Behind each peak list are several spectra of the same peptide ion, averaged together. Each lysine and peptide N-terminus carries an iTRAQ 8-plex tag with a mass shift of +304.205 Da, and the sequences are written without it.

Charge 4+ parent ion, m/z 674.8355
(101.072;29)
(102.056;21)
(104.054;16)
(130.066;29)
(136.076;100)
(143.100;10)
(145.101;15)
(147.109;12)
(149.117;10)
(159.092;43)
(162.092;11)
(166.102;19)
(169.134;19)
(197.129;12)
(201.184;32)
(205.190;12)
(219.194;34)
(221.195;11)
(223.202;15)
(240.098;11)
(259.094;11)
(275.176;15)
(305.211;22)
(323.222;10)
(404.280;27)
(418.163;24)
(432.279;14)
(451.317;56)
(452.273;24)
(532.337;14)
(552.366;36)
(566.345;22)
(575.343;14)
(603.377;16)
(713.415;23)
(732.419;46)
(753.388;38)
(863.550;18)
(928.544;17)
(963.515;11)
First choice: FWDYQQGSWQEEQQTK [0.90]
Modifications: only the fixed ones; Theoretical neutral mass: 2695.3128 Da; Cleavages seen: 4 of 15; Order not fixed by the main ion series: W2-D3, Y4-Q14
What each peak is: {"imm. Q": 101.072, "imm. E": 102.056, "imm. Y": 136.076, "imm. W": 159.092, "tag ion": 305.211, "y1": 451.317, "b1": 452.273, "y2": 552.366, "b3": 753.388}

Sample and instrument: The sample analysed here came from Escherichia coli. Precursor fragmentation: HCD.